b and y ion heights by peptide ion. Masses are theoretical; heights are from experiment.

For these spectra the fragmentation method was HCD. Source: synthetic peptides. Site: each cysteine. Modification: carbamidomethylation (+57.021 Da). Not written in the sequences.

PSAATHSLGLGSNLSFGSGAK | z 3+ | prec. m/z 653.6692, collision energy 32
BEGIN PEAKS
peak_mz:147.113, ab:1733, ann:y1
peak_mz:185.092, ab:3098, ann:b2
peak_mz:218.150, ab:598, ann:y2
peak_mz:256.129, ab:869, ann:b3
peak_mz:275.171, ab:1421, ann:y3
peak_mz:283.140, ab:2625, ann:b6^2
peak_mz:326.656, ab:4189, ann:b7^2
peak_mz:327.166, ab:2219, ann:b4
peak_mz:362.203, ab:1310, ann:y4
peak_mz:383.198, ab:1095, ann:b8^2
peak_mz:411.709, ab:5107, ann:b9^2
peak_mz:419.225, ab:3855, ann:y5
peak_mz:428.214, ab:697, ann:b5
peak_mz:440.730, ab:144, ann:y9^2
peak_mz:496.762, ab:1176, ann:b11^2
peak_mz:512.757, ab:210, ann:y11^2
peak_mz:540.278, ab:969, ann:b12^2
peak_mz:565.273, ab:1042, ann:b6
peak_mz:566.293, ab:4641, ann:y6
peak_mz:569.299, ab:168, ann:y12^2
peak_mz:597.299, ab:1793, ann:b13^2
peak_mz:597.809, ab:1377, ann:y13^2
peak_mz:652.305, ab:984, ann:b7
peak_mz:653.325, ab:10000, ann:y7
peak_mz:653.841, ab:2173, ann:b14^2
peak_mz:697.357, ab:240, ann:b15^2
peak_mz:697.867, ab:360, ann:y15^2
peak_mz:765.389, ab:846, ann:b8
peak_mz:766.397, ab:2900, ann:y16^2
peak_mz:766.409, ab:2900, ann:y8
peak_mz:799.402, ab:294, ann:b17^2
peak_mz:816.921, ab:286, ann:y17^2
peak_mz:822.410, ab:1609, ann:b9
peak_mz:852.439, ab:338, ann:y18^2
peak_mz:880.452, ab:1630, ann:y9
peak_mz:887.958, ab:651, ann:y19^2
peak_mz:931.474, ab:1310, ann:y20^2
peak_mz:935.495, ab:940, ann:b10
peak_mz:967.484, ab:1125, ann:y10
peak_mz:992.516, ab:629, ann:b11
peak_mz:1024.506, ab:3101, ann:y11
peak_mz:1079.548, ab:478, ann:b12
peak_mz:1137.590, ab:613, ann:y12
peak_mz:1193.591, ab:548, ann:b13
peak_mz:1194.611, ab:2043, ann:y13
peak_mz:1307.695, ab:486, ann:y14
peak_mz:1394.727, ab:488, ann:y15
END PEAKS

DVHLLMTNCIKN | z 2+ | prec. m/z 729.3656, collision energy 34
BEGIN PEAKS
peak_mz:133.061, ab:759, ann:y1
peak_mz:215.103, ab:145, ann:b2
peak_mz:261.156, ab:3096, ann:y2
peak_mz:352.162, ab:10000, ann:b3
peak_mz:374.240, ab:309, ann:y3
peak_mz:405.713, ab:95, ann:b7^2
peak_mz:462.734, ab:320, ann:b8^2
peak_mz:465.246, ab:4316, ann:b4
peak_mz:497.246, ab:582, ann:y8^2
peak_mz:534.270, ab:447, ann:y4
peak_mz:542.749, ab:300, ann:b9^2
peak_mz:578.330, ab:2722, ann:b5
peak_mz:622.318, ab:1069, ann:y10^2
peak_mz:648.313, ab:379, ann:y5
peak_mz:663.339, ab:106, ann:b11^2
peak_mz:671.852, ab:145, ann:y11^2
peak_mz:709.370, ab:1359, ann:b6
peak_mz:749.361, ab:661, ann:y6
peak_mz:810.418, ab:625, ann:b7
peak_mz:880.402, ab:975, ann:y7
peak_mz:924.461, ab:502, ann:b8
peak_mz:993.486, ab:2003, ann:y8
peak_mz:1084.491, ab:734, ann:b9
peak_mz:1106.570, ab:953, ann:y9
peak_mz:1197.575, ab:136, ann:b10
peak_mz:1243.629, ab:141, ann:y10
END PEAKS

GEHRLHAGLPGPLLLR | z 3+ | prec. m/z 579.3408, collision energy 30
BEGIN PEAKS
peak_mz:175.119, ab:803, ann:y1
peak_mz:187.071, ab:157, ann:b2
peak_mz:288.203, ab:197, ann:y2
peak_mz:306.216, ab:1553, ann:y5^2
peak_mz:324.130, ab:120, ann:b3
peak_mz:334.726, ab:129, ann:y6^2
peak_mz:365.691, ab:2104, ann:b6^2
peak_mz:383.253, ab:7720, ann:y7^2
peak_mz:401.209, ab:2031, ann:b7^2
peak_mz:401.287, ab:334, ann:y3
peak_mz:429.720, ab:7144, ann:b8^2
peak_mz:439.795, ab:239, ann:y8^2
peak_mz:480.231, ab:448, ann:b4
peak_mz:486.262, ab:6714, ann:b9^2
peak_mz:514.371, ab:196, ann:y4
peak_mz:534.789, ab:308, ann:b10^2
peak_mz:563.299, ab:1093, ann:b11^2
peak_mz:572.353, ab:143, ann:y11^2
peak_mz:593.315, ab:364, ann:b5
peak_mz:611.424, ab:1764, ann:y5
peak_mz:668.445, ab:2690, ann:y6
peak_mz:706.946, ab:154, ann:y13^2
peak_mz:730.374, ab:648, ann:b6
peak_mz:765.498, ab:10000, ann:y7
peak_mz:775.476, ab:307, ann:y14^2
peak_mz:858.433, ab:752, ann:b8
peak_mz:878.582, ab:250, ann:y8
peak_mz:935.604, ab:950, ann:y9
peak_mz:971.517, ab:2937, ann:b9
peak_mz:1006.641, ab:526, ann:y10
END PEAKS

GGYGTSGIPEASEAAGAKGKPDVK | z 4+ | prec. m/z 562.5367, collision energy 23
BEGIN PEAKS
peak_mz:147.113, ab:171, ann:y1
peak_mz:246.181, ab:2062, ann:y2
peak_mz:278.114, ab:210, ann:b3
peak_mz:335.135, ab:183, ann:b4
peak_mz:419.898, ab:623, ann:y13^3
peak_mz:436.183, ab:178, ann:b5
peak_mz:443.577, ab:491, ann:y14^3
peak_mz:450.269, ab:309, ann:y9^2
peak_mz:458.261, ab:137, ann:y4
peak_mz:485.788, ab:424, ann:y10^2
peak_mz:518.942, ab:10000, ann:y16^3
peak_mz:521.306, ab:1422, ann:y11^2
peak_mz:523.215, ab:141, ann:b6
peak_mz:585.828, ab:1659, ann:y12^2
peak_mz:629.344, ab:5435, ann:y13^2
peak_mz:664.862, ab:4766, ann:y14^2
peak_mz:667.989, ab:1578, ann:b22^3
peak_mz:693.320, ab:2350, ann:b8
peak_mz:729.383, ab:1718, ann:y15^2
peak_mz:777.910, ab:2773, ann:y16^2
peak_mz:790.373, ab:116, ann:b9
peak_mz:919.416, ab:656, ann:b10
peak_mz:990.453, ab:166, ann:b11
END PEAKS